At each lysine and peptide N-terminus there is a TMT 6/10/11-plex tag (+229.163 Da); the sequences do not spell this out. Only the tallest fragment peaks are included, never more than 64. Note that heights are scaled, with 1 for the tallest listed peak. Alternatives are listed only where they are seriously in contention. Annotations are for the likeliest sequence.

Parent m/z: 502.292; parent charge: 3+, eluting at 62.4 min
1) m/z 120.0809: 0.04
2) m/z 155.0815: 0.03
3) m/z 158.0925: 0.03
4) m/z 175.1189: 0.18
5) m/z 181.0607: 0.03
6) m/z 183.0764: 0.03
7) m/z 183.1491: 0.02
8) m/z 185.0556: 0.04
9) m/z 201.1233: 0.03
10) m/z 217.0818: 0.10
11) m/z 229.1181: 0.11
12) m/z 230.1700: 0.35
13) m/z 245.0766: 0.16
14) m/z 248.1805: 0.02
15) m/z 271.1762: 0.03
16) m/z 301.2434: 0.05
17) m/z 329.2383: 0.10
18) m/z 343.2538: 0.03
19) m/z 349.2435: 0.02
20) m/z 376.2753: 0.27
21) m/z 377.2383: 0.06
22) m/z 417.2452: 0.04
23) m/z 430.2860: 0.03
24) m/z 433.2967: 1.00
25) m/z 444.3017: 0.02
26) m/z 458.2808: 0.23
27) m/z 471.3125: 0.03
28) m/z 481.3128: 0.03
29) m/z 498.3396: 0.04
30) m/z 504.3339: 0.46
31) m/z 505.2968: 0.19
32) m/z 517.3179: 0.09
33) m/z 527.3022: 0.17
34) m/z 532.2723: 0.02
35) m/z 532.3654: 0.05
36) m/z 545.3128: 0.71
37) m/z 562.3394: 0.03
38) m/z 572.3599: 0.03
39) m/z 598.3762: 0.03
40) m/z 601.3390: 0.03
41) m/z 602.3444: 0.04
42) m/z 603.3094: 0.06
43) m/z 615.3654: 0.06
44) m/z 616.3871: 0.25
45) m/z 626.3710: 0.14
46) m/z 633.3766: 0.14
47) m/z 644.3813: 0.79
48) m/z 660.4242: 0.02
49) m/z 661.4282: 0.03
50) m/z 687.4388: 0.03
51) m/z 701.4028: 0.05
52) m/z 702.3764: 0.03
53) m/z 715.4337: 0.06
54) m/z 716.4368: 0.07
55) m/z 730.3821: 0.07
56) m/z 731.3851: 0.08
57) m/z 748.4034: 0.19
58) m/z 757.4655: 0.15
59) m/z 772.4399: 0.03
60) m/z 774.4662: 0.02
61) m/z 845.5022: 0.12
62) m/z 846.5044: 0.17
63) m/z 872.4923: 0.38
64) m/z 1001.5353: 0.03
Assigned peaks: y1 = 376.2753; y2 = 433.2967; y3 = 504.3339; y4 = 633.3766; y5 = 748.4034; b1 = 329.2383; b2 = 458.2808; b3 = 545.3128; b4 = 644.3813; b5 = 757.4655; b6 = 872.4923; b7 = 1001.5353; y4-H2O = 615.3654; b3-H2O = 527.3022; b4-H2O = 626.3710; a1 = 301.2434; a2 = 430.2860; a3 = 517.3179; a4 = 616.3871; internal ID-CO = 201.1233; internal ES = 217.0818; internal ID = 229.1181; internal DE = 245.0766; cleaved tag = 230.1700
Peptide call: VESVIDEAGK, 99%
Elemental formula: C60[13C]8H115N13[15N]2O22 | Bond coverage: 9 of 9 | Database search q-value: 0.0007 | Protein match: Microtubule-associated protein futsch (futsch, Q9W596) | Precursor neutral mass: 1503.854 Da | Order not fixed by the main ion series: none

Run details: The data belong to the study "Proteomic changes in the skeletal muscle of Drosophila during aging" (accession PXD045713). The specimen is from Drosophila melanogaster. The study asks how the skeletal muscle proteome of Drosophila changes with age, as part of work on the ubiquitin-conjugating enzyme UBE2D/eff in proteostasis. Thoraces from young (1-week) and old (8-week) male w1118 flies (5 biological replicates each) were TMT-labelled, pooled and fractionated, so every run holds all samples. Sample details: run type: fraction series; strain: w1118; material: thorax (skeletal muscle), male; mixed conditions: age 1 week and 8 weeks; fraction: 8. Proteins were digested with trypsin. Acquisition details: instrument Orbitrap Fusion, fragmentation HCD.